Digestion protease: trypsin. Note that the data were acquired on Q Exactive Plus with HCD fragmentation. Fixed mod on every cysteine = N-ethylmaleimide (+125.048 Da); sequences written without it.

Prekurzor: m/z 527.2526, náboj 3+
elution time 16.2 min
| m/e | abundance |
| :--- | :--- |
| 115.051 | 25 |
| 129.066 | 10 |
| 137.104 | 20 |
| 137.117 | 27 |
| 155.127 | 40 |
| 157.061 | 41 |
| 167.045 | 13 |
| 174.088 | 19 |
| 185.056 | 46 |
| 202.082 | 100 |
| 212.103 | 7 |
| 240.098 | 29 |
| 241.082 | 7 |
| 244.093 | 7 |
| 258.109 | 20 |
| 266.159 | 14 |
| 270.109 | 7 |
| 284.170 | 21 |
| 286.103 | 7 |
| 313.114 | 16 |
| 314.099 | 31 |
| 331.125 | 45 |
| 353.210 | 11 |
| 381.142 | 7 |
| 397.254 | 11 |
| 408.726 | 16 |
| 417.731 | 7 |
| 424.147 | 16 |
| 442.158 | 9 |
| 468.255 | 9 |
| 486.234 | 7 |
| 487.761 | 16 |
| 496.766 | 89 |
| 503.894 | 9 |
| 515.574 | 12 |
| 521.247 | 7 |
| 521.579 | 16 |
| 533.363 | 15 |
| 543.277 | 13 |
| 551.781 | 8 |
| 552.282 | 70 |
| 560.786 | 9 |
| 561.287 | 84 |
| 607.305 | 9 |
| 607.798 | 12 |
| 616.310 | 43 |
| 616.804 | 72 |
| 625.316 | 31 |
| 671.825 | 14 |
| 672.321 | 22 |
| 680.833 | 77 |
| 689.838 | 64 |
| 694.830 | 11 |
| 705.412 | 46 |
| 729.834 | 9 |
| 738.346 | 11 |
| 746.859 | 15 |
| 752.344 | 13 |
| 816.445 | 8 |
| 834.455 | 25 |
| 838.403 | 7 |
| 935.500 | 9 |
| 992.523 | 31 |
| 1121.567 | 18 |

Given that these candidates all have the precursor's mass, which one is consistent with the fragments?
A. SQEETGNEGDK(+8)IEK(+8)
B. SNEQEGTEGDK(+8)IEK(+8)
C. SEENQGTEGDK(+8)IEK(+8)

Option: B; peptide: SNEQEGTEGDK(+8)IEK(+8). Per candidate, the matched b and y ions number 9 for A, 19 for B and 14 for C.

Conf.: high
Peak labels:
137.117	y1-H2O
155.127	y1
174.088	a2
185.056	b2-NH3
202.082	b2
240.098	internal EQ-H2O
244.093	internal NE
258.109	internal EQ
266.159	y2-H2O
284.170	y2
313.114	b3-H2O
314.099	b3-NH3
331.125	b3
353.210	y6^2+
397.254	y3
408.726	y7-H2O^2+
417.731	y7^2+
442.158	b4-NH3
468.255	y8^2+
487.761	y9-H2O^2+
496.766	y9^2+
521.247	precursor-H2O^3+
521.579	precursor-NH3^3+
533.363	y4
552.282	y10-H2O^2+
561.287	y10^2+
616.310	y11-H2O^2+
616.804	y11-NH3^2+
625.316	y11^2+
680.833	y12-H2O^2+
689.838	y12^2+
705.412	y6
738.346	y13-NH3^2+
746.859	y13^2+
816.445	y7-H2O
834.455	y7
935.500	y8
992.523	y9
1121.567	y10